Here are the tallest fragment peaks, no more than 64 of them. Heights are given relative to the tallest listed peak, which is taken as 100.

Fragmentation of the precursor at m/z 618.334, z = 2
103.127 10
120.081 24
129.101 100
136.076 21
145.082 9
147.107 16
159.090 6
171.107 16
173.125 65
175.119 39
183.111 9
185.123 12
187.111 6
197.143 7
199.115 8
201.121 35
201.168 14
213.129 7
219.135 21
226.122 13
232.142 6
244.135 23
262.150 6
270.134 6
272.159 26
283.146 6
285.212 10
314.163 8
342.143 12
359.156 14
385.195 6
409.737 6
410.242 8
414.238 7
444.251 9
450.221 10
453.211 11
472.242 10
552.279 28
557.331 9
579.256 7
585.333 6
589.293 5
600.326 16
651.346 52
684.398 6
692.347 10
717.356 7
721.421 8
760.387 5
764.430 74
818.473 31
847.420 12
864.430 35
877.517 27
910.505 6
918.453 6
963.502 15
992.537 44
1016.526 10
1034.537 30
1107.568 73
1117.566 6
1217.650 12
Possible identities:
1. KDDILVVYDR: 99%
Modified residues: none | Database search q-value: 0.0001 | Precursor neutral mass: 1234.653 Da | Stretches of unproven order: Y8-D9
Ions assigned:
  175.119 y1+
  453.211 y3+
  552.279 y4+
  651.346 y5+
  764.430 y6+
  877.517 y7+
  992.537 y8+
  1107.568 y9+
  359.156 b3+
  472.242 b4+
  585.333 b5+
  684.398 b6+
  226.122 b2-H2O+
  557.331 a5+
  136.076 immonium Y

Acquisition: The protein sample was treated with trypsin for digestion.